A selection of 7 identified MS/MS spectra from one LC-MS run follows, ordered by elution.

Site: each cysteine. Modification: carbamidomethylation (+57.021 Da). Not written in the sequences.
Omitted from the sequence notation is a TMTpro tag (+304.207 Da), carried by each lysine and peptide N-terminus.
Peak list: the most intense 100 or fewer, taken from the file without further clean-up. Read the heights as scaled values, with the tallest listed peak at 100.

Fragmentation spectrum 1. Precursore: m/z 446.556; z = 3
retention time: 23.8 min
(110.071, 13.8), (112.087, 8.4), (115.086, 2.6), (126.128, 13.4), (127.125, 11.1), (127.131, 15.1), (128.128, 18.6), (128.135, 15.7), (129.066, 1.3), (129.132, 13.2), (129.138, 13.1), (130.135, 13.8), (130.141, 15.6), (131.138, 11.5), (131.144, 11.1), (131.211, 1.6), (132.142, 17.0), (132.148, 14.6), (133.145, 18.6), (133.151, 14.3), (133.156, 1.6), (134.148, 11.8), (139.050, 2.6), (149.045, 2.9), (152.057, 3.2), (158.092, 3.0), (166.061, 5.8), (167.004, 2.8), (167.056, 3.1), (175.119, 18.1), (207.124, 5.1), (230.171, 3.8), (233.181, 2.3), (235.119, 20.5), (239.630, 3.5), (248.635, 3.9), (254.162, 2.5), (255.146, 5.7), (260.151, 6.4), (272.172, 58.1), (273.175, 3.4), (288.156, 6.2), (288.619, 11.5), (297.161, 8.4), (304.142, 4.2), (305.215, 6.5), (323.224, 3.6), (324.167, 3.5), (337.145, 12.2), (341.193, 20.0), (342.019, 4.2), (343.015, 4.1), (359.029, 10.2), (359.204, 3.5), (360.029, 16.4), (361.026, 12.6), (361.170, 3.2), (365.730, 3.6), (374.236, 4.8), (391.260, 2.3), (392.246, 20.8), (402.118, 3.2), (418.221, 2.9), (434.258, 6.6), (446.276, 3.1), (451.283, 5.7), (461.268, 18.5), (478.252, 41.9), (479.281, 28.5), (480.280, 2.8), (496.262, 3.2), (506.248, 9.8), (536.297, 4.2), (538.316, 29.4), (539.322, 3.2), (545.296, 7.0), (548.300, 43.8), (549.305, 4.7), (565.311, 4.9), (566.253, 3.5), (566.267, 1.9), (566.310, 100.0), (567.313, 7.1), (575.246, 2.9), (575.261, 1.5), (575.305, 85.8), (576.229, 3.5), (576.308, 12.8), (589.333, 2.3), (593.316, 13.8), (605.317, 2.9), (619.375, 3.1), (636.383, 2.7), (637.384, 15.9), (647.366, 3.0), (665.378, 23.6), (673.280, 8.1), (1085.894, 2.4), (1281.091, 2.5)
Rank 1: SSSVPHS(+79.97)PR (prob. 0.99)
Elemental formula: C47[13C]7H90N15[15N]2O20P | Explained intensity: 81% | Bonds covered: 7 of 8 | Protein: FERM domain-containing protein 4B (FRMD4B, Q9Y2L6) | Order taken from the database: H6-S7
Peak identities:
175.119 → y1+
272.172 → y2+
576.229 → y4+
288.619 → y4++
673.280 → y5+
337.145 → y5++
392.246 → b1+
479.281 → b2+
566.310 → b3+
665.378 → b4+
158.092 → y1-NH3+
254.162 → y2-H2O+
255.146 → y2-NH3+
341.193 → y3-H3PO4+
478.252 → y4-H3PO4+
239.630 → y4-H3PO4++
575.305 → y5-H3PO4+
288.156 → y5-H3PO4++
461.268 → b2-H2O+
548.300 → b3-H2O+
647.366 → b4-H2O+
451.283 → a2+
538.316 → a3+
637.384 → a4+
207.124 → int(PH-CO)
235.119 → int(PH)
402.118 → int(PHS(+79.97))
110.071 → H immonium
112.087 → R-NH3 immonium
305.215 → intact tag
126.128 → tag reporter
127.125 → tag reporter
127.131 → tag reporter
128.128 → tag reporter
128.135 → tag reporter
129.132 → tag reporter
129.138 → tag reporter
130.135 → tag reporter
130.141 → tag reporter
131.138 → tag reporter
131.144 → tag reporter
132.142 → tag reporter
132.148 → tag reporter
133.145 → tag reporter
133.151 → tag reporter
133.156 → tag reporter
134.148 → tag reporter
273.175 → y2+ M+1
480.280 → b2+ M+1
539.322 → a3+ M+1
549.305 → b3-H2O+ M+1
567.313 → b3+ M+1
576.308 → y5-H3PO4+ M+1

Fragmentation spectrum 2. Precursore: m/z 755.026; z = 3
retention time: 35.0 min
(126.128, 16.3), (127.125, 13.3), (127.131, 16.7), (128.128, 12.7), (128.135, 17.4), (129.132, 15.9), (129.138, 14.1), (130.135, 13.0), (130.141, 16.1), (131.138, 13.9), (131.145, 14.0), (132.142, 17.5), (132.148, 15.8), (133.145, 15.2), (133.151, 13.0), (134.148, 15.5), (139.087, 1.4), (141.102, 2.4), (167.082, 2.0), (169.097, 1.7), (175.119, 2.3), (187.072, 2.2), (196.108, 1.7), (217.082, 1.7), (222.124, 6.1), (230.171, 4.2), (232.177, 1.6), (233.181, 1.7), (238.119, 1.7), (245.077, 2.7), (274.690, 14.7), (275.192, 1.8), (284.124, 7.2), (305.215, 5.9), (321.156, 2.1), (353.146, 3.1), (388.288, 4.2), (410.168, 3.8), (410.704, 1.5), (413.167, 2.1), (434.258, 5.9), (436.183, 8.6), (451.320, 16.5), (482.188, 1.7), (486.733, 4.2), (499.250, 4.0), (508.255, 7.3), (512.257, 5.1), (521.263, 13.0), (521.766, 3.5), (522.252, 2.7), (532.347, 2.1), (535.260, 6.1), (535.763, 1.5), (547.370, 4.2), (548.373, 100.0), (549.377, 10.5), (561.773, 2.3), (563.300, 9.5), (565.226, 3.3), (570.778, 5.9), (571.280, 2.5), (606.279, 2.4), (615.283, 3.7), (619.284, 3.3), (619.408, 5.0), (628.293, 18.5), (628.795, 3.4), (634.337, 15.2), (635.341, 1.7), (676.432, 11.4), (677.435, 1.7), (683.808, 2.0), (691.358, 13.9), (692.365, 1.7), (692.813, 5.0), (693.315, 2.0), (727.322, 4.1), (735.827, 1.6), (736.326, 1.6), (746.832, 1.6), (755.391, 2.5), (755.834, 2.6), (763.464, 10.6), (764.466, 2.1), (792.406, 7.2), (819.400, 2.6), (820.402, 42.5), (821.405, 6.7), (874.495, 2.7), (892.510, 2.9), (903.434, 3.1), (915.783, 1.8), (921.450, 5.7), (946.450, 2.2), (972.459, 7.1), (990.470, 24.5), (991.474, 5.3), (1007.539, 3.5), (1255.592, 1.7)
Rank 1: EEAGETS(+79.97)PADESGAPK (prob. 0.99)
Elemental formula: C79[13C]14H150N19[15N]4O39P | Explained intensity: 76% | Bonds covered: 13 of 15 | Protein: Zinc fingers and homeoboxes protein 1 (ZHX1, Q9UKY1) | Order taken from the database: S7-A9
Peak identities:
451.320 → y1+
548.373 → y2+
274.690 → y2++
619.408 → y3+
676.432 → y4+
763.464 → y5+
892.510 → y6+
1007.539 → y7+
434.258 → b1+
563.300 → b2+
634.337 → b3+
691.358 → b4+
820.402 → b5+
921.450 → b6+
874.495 → y6-H2O+
903.434 → b6-H2O+
990.470 → b7-H3PO4+
792.406 → a5+
141.102 → int(PA-CO)
169.097 → int(PA)
187.072 → int(GE)
217.082 → int(ES)
245.077 → int(DE)
284.124 → int(PAD)
413.167 → int(PADE)
305.215 → intact tag
126.128 → tag reporter
127.125 → tag reporter
127.131 → tag reporter
128.128 → tag reporter
128.135 → tag reporter
129.132 → tag reporter
129.138 → tag reporter
130.135 → tag reporter
130.141 → tag reporter
131.138 → tag reporter
131.145 → tag reporter
132.142 → tag reporter
132.148 → tag reporter
133.145 → tag reporter
133.151 → tag reporter
134.148 → tag reporter
275.192 → y2++ M+1
549.377 → y2+ M+1
635.341 → b3+ M+1
677.435 → y4+ M+1
692.365 → b4+ M+1
764.466 → y5+ M+1
821.405 → b5+ M+1
991.474 → b7-H3PO4+ M+1

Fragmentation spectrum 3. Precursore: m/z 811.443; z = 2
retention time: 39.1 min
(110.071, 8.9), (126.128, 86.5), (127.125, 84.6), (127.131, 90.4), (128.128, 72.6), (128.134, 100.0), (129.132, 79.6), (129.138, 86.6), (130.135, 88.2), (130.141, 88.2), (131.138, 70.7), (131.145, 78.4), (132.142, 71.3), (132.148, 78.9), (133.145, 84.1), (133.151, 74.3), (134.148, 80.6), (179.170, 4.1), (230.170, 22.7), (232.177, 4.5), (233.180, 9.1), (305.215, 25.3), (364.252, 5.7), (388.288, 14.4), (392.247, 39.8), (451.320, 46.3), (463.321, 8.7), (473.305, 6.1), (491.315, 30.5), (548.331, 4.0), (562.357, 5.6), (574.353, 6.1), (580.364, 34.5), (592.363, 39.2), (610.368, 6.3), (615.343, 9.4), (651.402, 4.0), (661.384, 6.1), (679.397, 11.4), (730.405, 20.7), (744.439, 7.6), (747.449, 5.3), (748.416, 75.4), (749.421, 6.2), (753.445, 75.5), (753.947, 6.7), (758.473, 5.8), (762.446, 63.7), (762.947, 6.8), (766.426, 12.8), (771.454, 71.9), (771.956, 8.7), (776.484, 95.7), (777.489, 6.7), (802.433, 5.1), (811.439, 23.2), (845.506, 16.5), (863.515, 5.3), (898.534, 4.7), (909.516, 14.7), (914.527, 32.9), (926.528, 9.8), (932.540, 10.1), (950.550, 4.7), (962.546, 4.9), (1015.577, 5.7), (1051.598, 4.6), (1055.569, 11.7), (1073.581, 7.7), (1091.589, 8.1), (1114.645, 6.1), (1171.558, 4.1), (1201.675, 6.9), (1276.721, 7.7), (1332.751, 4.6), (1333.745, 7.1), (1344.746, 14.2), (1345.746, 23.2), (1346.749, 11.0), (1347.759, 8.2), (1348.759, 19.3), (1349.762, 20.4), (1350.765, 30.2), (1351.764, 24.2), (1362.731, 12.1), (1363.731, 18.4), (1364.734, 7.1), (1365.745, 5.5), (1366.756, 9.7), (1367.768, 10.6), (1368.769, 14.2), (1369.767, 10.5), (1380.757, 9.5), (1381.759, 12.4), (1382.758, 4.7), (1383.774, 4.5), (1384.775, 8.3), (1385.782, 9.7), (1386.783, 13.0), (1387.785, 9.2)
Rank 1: SVTSS(+79.97)PVEK (prob. 0.95)
Elemental formula: C55[13C]14H119N12[15N]4O25P | Explained intensity: 72% | Bonds covered: 7 of 8 | Protein: Meiosis regulator and mRNA stability factor 1 (MARF1, Q9Y4F3) | Order taken from the database: P6-V7
Peak identities:
451.320 → y1+
580.364 → y2+
776.484 → y4+
392.247 → b1+
491.315 → b2+
592.363 → b3+
679.397 → b4+
1171.558 → b8+
562.357 → y2-H2O+
758.473 → y4-H2O+
845.506 → y5-H3PO4+
932.540 → y6-H3PO4+
473.305 → b2-H2O+
574.353 → b3-H2O+
661.384 → b4-H2O+
748.416 → b5-H3PO4+
1073.581 → b8-H3PO4+
364.252 → a1+
463.321 → a2+
651.402 → a4+
762.446 → p-H3PO4++
802.433 → p-H2O++
811.439 → p++
305.215 → intact tag
126.128 → tag reporter
127.125 → tag reporter
127.131 → tag reporter
128.128 → tag reporter
128.134 → tag reporter
129.132 → tag reporter
129.138 → tag reporter
130.135 → tag reporter
130.141 → tag reporter
131.138 → tag reporter
131.145 → tag reporter
132.142 → tag reporter
132.148 → tag reporter
133.145 → tag reporter
133.151 → tag reporter
134.148 → tag reporter
749.421 → b5-H3PO4+ M+1
762.947 → p-H3PO4++ M+1
777.489 → y4+ M+1

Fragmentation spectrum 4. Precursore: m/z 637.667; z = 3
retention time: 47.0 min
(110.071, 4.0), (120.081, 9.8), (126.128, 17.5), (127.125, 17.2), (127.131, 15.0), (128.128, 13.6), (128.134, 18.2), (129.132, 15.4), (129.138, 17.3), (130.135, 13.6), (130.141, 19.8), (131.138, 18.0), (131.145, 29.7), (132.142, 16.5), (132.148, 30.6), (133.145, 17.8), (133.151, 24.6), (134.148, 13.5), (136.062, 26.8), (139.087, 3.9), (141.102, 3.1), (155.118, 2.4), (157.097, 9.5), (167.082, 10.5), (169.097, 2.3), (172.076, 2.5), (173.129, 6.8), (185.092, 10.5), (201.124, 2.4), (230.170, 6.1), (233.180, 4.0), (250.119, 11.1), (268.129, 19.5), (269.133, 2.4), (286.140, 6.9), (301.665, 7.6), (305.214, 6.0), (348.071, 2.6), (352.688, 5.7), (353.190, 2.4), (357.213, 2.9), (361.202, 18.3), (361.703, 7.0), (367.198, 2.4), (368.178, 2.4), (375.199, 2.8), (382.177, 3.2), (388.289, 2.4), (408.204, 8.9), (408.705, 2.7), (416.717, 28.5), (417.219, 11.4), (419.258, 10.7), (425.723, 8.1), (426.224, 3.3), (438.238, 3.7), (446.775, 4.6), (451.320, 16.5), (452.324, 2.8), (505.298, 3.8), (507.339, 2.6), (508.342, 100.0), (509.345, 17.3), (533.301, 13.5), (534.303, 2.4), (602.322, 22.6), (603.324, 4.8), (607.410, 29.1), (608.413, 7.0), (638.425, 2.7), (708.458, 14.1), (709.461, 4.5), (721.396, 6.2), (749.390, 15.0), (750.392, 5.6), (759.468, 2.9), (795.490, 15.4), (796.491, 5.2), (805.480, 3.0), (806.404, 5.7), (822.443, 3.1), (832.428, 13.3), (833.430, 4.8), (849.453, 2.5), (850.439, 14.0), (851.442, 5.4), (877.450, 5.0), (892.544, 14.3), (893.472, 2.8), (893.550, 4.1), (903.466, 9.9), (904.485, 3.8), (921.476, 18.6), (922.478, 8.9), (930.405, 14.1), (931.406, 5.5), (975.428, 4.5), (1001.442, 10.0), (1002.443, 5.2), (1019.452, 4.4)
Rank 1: NNS(+79.97)FTAPSTVGK (prob. 0.99)
Elemental formula: C68[13C]14H134N17[15N]4O28P | Explained intensity: 75% | Bonds covered: 8 of 11 | Protein: Poly(A)-specific ribonuclease PARN (PARN, O95453) | Order taken from the database: S3-A6
Peak identities:
451.320 → y1+
508.342 → y2+
607.410 → y3+
708.458 → y4+
795.490 → y5+
892.544 → y6+
446.775 → y6++
419.258 → b1+
533.301 → b2+
1019.452 → b6+
602.322 → b3-H3PO4+
749.390 → b4-H3PO4+
850.439 → b5-H3PO4+
930.405 → b5-H2O+
921.476 → b6-H3PO4+
1001.442 → b6-H2O+
141.102 → int(AP-CO)
157.097 → int(VG)
167.082 → int(PS-H2O)
169.097 → int(AP)
173.129 → int(TV-CO)
185.092 → int(PS)
201.124 → int(TV)
268.129 → int(PST-H2O)
286.140 → int(PST)
120.081 → F immonium
305.214 → intact tag
126.128 → tag reporter
127.125 → tag reporter
127.131 → tag reporter
128.128 → tag reporter
128.134 → tag reporter
129.132 → tag reporter
129.138 → tag reporter
130.135 → tag reporter
130.141 → tag reporter
131.138 → tag reporter
131.145 → tag reporter
132.142 → tag reporter
132.148 → tag reporter
133.145 → tag reporter
133.151 → tag reporter
134.148 → tag reporter
269.133 → int(PST-H2O) M+1
452.324 → y1+ M+1
509.345 → y2+ M+1
534.303 → b2+ M+1
603.324 → b3-H3PO4+ M+1
608.413 → y3+ M+1
709.461 → y4+ M+1
750.392 → b4-H3PO4+ M+1
796.491 → y5+ M+1
851.442 → b5-H3PO4+ M+1
893.550 → y6+ M+1
922.478 → b6-H3PO4+ M+1
931.406 → b5-H2O+ M+1
1002.443 → b6-H2O+ M+1

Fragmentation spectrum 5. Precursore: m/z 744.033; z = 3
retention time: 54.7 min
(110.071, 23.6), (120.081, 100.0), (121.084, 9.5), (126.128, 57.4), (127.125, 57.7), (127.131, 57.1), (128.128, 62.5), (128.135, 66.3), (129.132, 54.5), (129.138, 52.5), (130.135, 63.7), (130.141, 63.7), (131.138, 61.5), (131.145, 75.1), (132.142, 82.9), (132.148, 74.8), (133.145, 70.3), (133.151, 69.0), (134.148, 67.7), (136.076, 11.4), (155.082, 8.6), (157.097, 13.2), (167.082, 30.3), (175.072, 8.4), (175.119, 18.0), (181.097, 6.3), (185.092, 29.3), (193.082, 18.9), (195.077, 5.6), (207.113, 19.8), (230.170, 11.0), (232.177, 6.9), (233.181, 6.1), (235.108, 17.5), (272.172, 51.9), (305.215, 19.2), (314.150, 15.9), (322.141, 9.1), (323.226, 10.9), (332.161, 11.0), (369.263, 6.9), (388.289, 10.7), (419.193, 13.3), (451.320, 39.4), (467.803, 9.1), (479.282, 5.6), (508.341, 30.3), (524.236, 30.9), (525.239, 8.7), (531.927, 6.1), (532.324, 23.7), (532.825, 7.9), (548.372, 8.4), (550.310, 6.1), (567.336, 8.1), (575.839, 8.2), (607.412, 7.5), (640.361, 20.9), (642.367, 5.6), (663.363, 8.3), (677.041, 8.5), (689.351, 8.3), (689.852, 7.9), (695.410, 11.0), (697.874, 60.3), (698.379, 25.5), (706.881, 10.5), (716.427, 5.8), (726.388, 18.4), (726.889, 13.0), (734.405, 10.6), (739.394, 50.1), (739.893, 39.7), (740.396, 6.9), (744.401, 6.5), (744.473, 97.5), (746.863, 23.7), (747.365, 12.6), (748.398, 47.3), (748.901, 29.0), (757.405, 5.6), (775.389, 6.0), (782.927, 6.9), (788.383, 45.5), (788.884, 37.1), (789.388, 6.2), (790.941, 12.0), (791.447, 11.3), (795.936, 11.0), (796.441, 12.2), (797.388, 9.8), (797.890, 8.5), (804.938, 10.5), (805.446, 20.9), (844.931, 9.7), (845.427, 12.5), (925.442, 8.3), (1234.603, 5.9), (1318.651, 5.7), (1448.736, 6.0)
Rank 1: KQS(+79.97)ESEDTLPSFSS (prob. 0.99)
Elemental formula: C80[13C]14H151N18[15N]4O37P | Explained intensity: 68% | Bonds covered: 6 of 13 | Protein: Pleckstrin homology domain-containing family A member 3 (PLEKHA3, Q9HB20) | Order taken from the database: Q2-E6, P10-F12
Peak identities:
193.082 → y2+
524.236 → y5+
369.263 → b1++
689.351 → b6++
746.863 → b7++
797.388 → b8++
175.072 → y2-H2O+
322.141 → y3-H2O+
467.803 → b3-H3PO4++
532.324 → b4-H3PO4++
575.839 → b5-H3PO4++
640.361 → b6-H3PO4++
697.874 → b7-H3PO4++
748.398 → b8-H3PO4++
788.383 → b8-H2O++
804.938 → b9-H3PO4++
844.931 → b9-H2O++
314.150 → int(PSF-H2O)
332.161 → int(PSF)
419.193 → int(PSFS)
120.081 → F immonium
305.215 → intact tag
126.128 → tag reporter
127.125 → tag reporter
127.131 → tag reporter
128.128 → tag reporter
128.135 → tag reporter
129.132 → tag reporter
129.138 → tag reporter
130.135 → tag reporter
130.141 → tag reporter
131.138 → tag reporter
131.145 → tag reporter
132.142 → tag reporter
132.148 → tag reporter
133.145 → tag reporter
133.151 → tag reporter
134.148 → tag reporter
121.084 → F immonium M+1
525.239 → y5+ M+1
532.825 → b4-H3PO4++ M+1
689.852 → b6++ M+1
698.379 → b7-H3PO4++ M+1
747.365 → b7++ M+1
748.901 → b8-H3PO4++ M+1
788.884 → b8-H2O++ M+1
789.388 → b8-H2O++ M+2
797.890 → b8++ M+1
845.427 → b9-H2O++ M+1

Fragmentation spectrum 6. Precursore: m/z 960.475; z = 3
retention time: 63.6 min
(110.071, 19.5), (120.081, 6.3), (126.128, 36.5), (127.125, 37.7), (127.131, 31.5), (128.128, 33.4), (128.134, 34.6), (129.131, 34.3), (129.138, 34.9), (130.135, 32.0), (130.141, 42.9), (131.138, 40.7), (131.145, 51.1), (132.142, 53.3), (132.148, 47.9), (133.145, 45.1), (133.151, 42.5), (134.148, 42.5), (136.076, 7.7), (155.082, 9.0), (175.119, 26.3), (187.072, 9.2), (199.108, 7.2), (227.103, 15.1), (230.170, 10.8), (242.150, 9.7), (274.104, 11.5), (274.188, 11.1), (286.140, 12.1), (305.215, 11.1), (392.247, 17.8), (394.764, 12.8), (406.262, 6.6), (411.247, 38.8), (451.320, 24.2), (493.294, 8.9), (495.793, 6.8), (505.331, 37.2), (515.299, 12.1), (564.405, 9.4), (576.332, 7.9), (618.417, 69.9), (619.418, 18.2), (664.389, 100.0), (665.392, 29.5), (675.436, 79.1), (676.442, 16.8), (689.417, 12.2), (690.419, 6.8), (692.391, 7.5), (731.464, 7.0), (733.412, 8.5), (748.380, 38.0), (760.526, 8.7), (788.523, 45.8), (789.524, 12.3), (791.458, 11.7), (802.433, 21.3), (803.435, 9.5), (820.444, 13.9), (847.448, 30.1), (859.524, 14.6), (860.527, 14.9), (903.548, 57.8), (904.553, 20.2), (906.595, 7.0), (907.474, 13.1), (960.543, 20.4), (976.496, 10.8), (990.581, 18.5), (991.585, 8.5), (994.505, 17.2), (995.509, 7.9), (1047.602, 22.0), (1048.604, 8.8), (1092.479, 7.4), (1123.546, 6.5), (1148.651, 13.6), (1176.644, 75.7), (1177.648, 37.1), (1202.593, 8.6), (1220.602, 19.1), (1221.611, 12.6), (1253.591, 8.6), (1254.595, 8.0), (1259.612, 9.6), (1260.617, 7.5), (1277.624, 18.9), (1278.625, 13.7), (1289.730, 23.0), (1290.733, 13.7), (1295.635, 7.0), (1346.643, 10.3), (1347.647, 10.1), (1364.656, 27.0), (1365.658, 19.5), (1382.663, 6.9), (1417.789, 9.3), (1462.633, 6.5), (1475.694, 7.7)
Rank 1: SLLGLDSGELQSGPESSSS(+79.97)PGVHVR (prob. 0.95)
Elemental formula: C112[13C]7H197N32[15N]2O46P | Explained intensity: 82% | Bonds covered: 16 of 24 | Protein: Tuberin (TSC2, P49815) | Order taken from the database: S12-E15, S16-S19, P20-V22
Peak identities:
175.119 → y1+
274.188 → y2+
411.247 → y3+
664.389 → y6+
1092.479 → y10+
1462.633 → y14+
392.247 → b1+
505.331 → b2+
618.417 → b3+
675.436 → b4+
788.523 → b5+
903.548 → b6+
990.581 → b7+
1047.602 → b8+
1176.644 → b9+
1289.730 → b10+
1417.789 → b11+
493.294 → y4-NH3+
733.412 → y7-H3PO4+
820.444 → y8-H3PO4+
907.474 → y9-H3PO4+
994.505 → y10-H3PO4+
1123.546 → y11-H3PO4+
1220.602 → y12-H3PO4+
1277.624 → y13-H3PO4+
1364.656 → y14-H3PO4+
760.526 → a5+
1148.651 → a9+
155.082 → int(GP)
187.072 → int(GE)
199.108 → int(PE-CO)
227.103 → int(PE)
242.150 → int(LQ)
274.104 → int(SGE)
286.140 → int(GLD)
110.071 → H immonium
305.215 → intact tag
126.128 → tag reporter
127.125 → tag reporter
127.131 → tag reporter
128.128 → tag reporter
128.134 → tag reporter
129.131 → tag reporter
129.138 → tag reporter
130.135 → tag reporter
130.141 → tag reporter
131.138 → tag reporter
131.145 → tag reporter
132.142 → tag reporter
132.148 → tag reporter
133.145 → tag reporter
133.151 → tag reporter
134.148 → tag reporter
619.418 → b3+ M+1
665.392 → y6+ M+1
676.442 → b4+ M+1
789.524 → b5+ M+1
904.553 → b6+ M+1
991.585 → b7+ M+1
995.509 → y10-H3PO4+ M+1
1048.604 → b8+ M+1
1177.648 → b9+ M+1
1221.611 → y12-H3PO4+ M+1
1278.625 → y13-H3PO4+ M+1
1290.733 → b10+ M+1
1365.658 → y14-H3PO4+ M+1

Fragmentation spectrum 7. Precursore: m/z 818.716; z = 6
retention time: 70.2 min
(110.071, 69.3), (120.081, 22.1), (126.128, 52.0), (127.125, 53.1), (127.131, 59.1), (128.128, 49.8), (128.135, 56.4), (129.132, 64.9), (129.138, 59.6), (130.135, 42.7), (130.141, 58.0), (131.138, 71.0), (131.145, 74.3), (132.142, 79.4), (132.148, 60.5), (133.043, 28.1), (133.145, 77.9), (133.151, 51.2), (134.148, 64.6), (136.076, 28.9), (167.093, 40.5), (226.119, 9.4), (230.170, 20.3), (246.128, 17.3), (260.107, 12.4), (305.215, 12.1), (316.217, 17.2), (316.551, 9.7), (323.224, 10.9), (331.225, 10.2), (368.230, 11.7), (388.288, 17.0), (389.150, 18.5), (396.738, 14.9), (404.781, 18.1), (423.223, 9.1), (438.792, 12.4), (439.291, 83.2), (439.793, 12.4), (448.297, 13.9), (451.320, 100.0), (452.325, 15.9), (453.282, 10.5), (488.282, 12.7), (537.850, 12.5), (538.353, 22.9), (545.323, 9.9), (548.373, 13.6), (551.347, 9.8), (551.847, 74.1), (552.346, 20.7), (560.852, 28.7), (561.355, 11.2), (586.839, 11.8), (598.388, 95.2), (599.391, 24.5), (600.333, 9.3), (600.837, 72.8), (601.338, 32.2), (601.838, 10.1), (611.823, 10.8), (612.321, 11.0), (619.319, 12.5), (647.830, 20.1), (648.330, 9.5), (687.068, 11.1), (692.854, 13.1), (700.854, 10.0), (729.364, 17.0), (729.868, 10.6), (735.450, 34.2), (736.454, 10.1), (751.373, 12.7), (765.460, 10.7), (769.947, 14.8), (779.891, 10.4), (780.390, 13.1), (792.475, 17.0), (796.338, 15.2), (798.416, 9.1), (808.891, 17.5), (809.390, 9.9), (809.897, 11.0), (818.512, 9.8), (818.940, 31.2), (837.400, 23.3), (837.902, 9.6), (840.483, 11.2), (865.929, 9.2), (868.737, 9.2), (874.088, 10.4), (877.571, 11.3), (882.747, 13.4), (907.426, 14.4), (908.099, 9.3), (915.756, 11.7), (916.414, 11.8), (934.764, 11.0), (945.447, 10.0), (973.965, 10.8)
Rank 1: AKS(+79.97)PQPPVEEEDEHFDDT(+79.97)VVCLDTYNCDLHFK (prob. 0.95)
Elemental formula: C190[13C]21H321N45[15N]6O74P2S2 | Explained intensity: 73% | Bonds covered: 11 of 31 | Protein: Heterogeneous nuclear ribonucleoprotein U (HNRNPU, Q00839) | Order taken from the database: A1-K2, P4-Q5, P6-V20, C21-L22, N26-L29
Peak identities:
451.320 → y1+
598.388 → y2+
735.450 → y3+
368.230 → y3++
619.319 → y7++
700.854 → y8++
751.373 → y9++
808.891 → y10++
945.447 → y12++
404.781 → b2++
488.282 → b3++
600.837 → b5++
877.571 → b3-H3PO4+
439.291 → b3-H3PO4++
551.847 → b5-H3PO4++
226.119 → int(PQ)
260.107 → int(VC)
389.150 → int(CLD)
423.223 → int(PPVE)
110.071 → H immonium
120.081 → F immonium
133.043 → C(cam) immonium
136.076 → Y immonium
305.215 → intact tag
126.128 → tag reporter
127.125 → tag reporter
127.131 → tag reporter
128.128 → tag reporter
128.135 → tag reporter
129.132 → tag reporter
129.138 → tag reporter
130.135 → tag reporter
130.141 → tag reporter
131.138 → tag reporter
131.145 → tag reporter
132.142 → tag reporter
132.148 → tag reporter
133.145 → tag reporter
133.151 → tag reporter
134.148 → tag reporter
439.793 → b3-H3PO4++ M+1
452.325 → y1+ M+1
552.346 → b5-H3PO4++ M+1
599.391 → y2+ M+1
601.338 → b5++ M+1
601.838 → b5++ M+2
736.454 → y3+ M+1
809.390 → y10++ M+1
809.897 → y10++ M+2

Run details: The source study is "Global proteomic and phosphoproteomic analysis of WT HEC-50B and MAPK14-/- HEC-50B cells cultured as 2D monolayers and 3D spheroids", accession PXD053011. Species sampled: Homo sapiens. CSK lysis, reduction/alkylation, LysC/trypsin digestion, TMTpro 16plex labelling, pooling, high pH reversed-phase fractionation, Fe-NTA phosphopeptide enrichment; nanoLC on Aurora C18, 100 min gradient, Orbitrap Exploris 480 turboTMTpro, HCD. Sample details: strain: HEC-50B; material: cells; time: 12 days culture; extract: phosphopeptides (Fe-NTA enrichment); mixed conditions: wild type and MAPK14 knockout, 2D monolayer and 3D spheroid; fraction: 3. Proteolysis: trypsin. MS2 spectra: HCD, acquired on Orbitrap Exploris 480.